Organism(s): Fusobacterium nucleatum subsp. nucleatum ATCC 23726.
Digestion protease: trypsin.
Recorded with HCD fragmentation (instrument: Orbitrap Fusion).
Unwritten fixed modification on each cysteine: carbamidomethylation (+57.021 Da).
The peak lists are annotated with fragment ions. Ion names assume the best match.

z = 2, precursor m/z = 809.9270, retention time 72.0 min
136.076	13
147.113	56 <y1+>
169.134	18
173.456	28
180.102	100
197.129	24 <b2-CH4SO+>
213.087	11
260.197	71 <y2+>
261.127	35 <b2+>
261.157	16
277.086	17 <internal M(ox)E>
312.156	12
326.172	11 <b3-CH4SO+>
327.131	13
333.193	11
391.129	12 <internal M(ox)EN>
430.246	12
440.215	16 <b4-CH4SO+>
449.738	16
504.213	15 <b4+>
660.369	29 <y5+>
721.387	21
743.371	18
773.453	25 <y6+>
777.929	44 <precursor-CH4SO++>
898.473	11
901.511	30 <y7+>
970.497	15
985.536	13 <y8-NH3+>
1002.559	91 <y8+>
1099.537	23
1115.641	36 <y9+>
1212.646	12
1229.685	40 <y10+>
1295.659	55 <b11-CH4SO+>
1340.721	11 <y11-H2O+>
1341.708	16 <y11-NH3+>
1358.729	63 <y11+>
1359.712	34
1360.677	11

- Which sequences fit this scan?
  IM(ox)ENLTQIREDIK
Certainty: almost certain